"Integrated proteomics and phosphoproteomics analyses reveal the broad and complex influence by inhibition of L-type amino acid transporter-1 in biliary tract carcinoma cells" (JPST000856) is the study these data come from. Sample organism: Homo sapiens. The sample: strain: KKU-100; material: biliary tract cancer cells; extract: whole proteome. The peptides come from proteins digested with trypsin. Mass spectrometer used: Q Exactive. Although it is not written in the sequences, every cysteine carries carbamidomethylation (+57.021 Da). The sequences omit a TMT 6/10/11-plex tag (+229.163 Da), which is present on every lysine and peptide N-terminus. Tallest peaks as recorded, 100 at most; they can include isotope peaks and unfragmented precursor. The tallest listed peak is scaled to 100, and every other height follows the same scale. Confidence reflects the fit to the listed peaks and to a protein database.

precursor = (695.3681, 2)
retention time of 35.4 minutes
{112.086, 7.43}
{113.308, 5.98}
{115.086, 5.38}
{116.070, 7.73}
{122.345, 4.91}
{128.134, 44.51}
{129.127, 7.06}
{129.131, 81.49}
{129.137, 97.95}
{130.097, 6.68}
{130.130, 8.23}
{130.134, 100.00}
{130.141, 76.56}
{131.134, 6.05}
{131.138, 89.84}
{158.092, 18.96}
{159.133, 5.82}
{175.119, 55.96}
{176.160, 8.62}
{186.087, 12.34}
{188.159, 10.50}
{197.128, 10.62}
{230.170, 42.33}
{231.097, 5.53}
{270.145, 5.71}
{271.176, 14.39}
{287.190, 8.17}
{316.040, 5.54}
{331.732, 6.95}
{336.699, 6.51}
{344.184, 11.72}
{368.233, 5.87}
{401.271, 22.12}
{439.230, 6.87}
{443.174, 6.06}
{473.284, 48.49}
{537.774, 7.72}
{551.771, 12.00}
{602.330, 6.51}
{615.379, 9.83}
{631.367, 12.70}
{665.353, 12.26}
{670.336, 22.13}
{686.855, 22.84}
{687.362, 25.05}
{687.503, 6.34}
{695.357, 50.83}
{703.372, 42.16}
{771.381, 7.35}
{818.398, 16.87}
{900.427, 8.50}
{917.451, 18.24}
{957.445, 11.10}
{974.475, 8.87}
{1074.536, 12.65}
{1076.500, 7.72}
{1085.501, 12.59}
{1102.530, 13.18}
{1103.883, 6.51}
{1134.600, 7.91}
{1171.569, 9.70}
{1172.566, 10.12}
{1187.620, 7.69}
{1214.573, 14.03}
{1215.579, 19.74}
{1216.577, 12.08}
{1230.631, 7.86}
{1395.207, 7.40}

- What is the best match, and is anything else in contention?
  GREDTEGQIR, near certain

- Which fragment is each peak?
  112.086: imm. R-NH3
128.134: reporter ion
129.127: reporter ion
129.131: reporter ion
129.137: reporter ion
130.130: reporter ion
130.134: reporter ion
130.141: reporter ion
131.134: reporter ion
131.138: reporter ion
158.092: y1-NH3
175.119: y1
186.087: int(GQ)
230.170: whole tag
231.097: int(TE)
271.176: y2-NH3
287.190: b1
473.284: y4
551.771: b8²⁺
602.330: y5
670.336: b4-NH3
686.855: precursor-NH3²⁺
687.362: b4
703.372: y6
771.381: b5-NH3
818.398: y7
900.427: b6-NH3
917.451: b6
957.445: b7-NH3
974.475: b7
1074.536: a8
1085.501: b8-NH3
1102.530: b8